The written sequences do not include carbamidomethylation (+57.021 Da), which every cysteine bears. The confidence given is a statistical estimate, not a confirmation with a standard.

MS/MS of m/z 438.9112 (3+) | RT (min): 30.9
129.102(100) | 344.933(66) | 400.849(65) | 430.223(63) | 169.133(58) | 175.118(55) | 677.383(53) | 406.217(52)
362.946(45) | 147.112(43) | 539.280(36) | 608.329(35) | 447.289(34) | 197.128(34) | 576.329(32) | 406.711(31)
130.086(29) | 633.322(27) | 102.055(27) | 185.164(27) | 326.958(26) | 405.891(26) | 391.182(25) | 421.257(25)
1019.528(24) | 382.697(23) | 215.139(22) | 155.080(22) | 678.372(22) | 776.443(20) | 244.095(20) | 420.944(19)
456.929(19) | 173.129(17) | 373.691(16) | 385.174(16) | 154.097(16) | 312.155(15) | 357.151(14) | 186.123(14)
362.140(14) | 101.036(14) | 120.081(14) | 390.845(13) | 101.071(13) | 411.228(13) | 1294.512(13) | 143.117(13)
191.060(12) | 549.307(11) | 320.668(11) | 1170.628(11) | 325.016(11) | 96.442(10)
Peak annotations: {"101.071": "imm Q", "102.055": "imm E", "129.102": "y1-H2O", "130.086": "y1-NH3", "147.112": "y1", "169.133": "a2", "197.128": "b2", "312.155": "int(PVD)", "405.891": "y11 3+", "411.228": "b4", "447.289": "y4", "539.280": "b5", "576.329": "y5", "608.329": "y11 2+", "677.383": "y6", "776.443": "y7", "1019.528": "y9"}
Top candidate: VPVDQVTETAKK (90%)
Mods: none
Calculated mass: 1313.7191 Da
Precursor error: -5.6 ppm
Explained intensity: 40%
Cleavages seen: 9 of 11
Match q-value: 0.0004
Source protein: Nitrogen-regulated PII-like regulator protein (BATR1942_16175, A0ABM5M1R3)
Protein positions: 72-83
Taxon: Bacillus atrophaeus
Neutral mass: 1313.712 Da

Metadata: This sample is of Bacillus atrophaeus ATCC 9372 origin. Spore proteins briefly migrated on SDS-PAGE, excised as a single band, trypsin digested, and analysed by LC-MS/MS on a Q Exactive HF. The sample: strain: ATCC 9372; material: spores; extract: SDS-PAGE single band, trypsin digest. For digestion, trypsin was used. What were the spectra measured on? Q Exactive HF.